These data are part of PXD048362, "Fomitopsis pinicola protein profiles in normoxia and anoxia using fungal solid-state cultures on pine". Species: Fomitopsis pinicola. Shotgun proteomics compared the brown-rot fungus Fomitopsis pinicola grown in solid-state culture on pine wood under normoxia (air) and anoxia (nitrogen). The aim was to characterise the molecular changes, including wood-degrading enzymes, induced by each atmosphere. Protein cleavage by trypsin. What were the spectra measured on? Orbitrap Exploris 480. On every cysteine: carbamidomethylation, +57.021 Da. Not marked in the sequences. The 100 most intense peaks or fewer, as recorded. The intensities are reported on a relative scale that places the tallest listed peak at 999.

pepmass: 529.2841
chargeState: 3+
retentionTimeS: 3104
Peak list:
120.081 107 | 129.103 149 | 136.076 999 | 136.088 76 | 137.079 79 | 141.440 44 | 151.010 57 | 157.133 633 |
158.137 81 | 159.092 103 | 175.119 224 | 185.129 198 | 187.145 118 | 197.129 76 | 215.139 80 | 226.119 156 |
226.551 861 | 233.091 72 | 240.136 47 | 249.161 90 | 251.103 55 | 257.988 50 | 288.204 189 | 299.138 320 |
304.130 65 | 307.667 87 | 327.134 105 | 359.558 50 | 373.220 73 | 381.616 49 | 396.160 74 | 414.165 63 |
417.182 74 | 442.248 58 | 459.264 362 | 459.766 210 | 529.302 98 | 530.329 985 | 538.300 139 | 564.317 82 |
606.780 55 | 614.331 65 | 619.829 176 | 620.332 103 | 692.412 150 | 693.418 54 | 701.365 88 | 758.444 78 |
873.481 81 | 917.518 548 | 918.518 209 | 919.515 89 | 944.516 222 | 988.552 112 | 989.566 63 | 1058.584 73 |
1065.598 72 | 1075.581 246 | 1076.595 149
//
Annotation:
120.081 imm(F)
136.076 imm(Y)
137.079 imm(Y) 13C
157.133 a2+
158.137 a2+ 13C
175.119 y1+
185.129 b2+
226.119 int. PQ
233.091 int. YS-H2O
251.103 int. YS
288.204 y2+
299.138 int. YY-CO
327.134 int. YY
414.165 int. YYS
459.264 y7++
459.766 y7++ 13C
538.300 y9++
564.317 y4+
619.829 y10++
620.332 y10++ 13C
692.412 y5+
693.418 y5+ 13C
701.365 y11++
917.518 y7+
918.518 y7+ 13C
919.515 y7+ 13C2
988.552 y8+
1075.581 y9+
Peptide: ALYYSAPQKFEIR, probability 99%
Theoretical neutral mass: 1584.8300 Da
Error: +0.3 ppm
Bond coverage: 9 of 12
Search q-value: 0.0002
From protein: GroES-like protein (FOMPIDRAFT_1025045, S8DWD0)
Residues: 8-20